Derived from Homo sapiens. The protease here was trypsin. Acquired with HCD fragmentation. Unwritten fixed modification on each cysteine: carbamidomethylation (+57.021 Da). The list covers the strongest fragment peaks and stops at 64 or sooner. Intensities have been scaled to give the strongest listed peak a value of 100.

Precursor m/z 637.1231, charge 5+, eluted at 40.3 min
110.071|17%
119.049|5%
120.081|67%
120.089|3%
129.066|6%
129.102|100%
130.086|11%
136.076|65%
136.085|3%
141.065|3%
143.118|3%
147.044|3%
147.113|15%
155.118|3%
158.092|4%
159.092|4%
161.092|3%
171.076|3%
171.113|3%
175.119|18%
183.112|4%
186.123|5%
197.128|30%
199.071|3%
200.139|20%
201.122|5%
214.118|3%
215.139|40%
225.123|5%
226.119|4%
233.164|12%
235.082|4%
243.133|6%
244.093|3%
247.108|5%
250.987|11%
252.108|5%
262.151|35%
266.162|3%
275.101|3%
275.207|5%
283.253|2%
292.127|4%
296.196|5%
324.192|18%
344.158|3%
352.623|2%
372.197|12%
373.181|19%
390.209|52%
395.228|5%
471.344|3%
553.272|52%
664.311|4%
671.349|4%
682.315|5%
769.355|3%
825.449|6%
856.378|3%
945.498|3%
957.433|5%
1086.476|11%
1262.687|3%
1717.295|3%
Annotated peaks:
- y1 +R, 175.119
- y2 +S, 262.151
- y3 +Q, 390.209
- y4 +Y, 553.272
- y5 +E, 682.315
- y6 +S, 769.355
- y7 +S, 856.378
- y8 +T, 957.433
- y9 +E, 1086.476
- b2 +EL, 243.133
- y1-NH3, 158.092
- y3-H2O, 372.197
- y3-NH3, 373.181
- y5-H2O, 664.311
- b2-H2O, 225.123
- b3-H2O, 324.192
- b4-H2O, 395.228
- b8-H2O, 825.449
- a2, 215.139
- int. VA-CO, 143.118
- int. VA, 171.113
- int. NV-CO, 186.123
- int. AK, 200.139
- int. NV, 214.118
- int. EN, 244.093
- int. HK, 266.162
- int. YQ, 292.127
- immonium H, 110.071
- immonium F, 120.081
- immonium Y, 136.076
- immonium W, 159.092
Sequence: ELVAKTSNLENVKFAWHKETSSEYQSR
Certainty: highly likely
Mods: none
Elemental formula: C140H217N39O46
Theoretical neutral mass: 3180.5840 Da
Precursor error: -1.5 ppm
Explained intensity: 64%
Cleavages seen: 10 of 26
Protein match: Histamine N-methyltransferase (HNMT, P50135)
Protein positions: 100-126
Neutral mass: 3180.579 Da
Residues the ladder does not order: E1-L2, V3-K18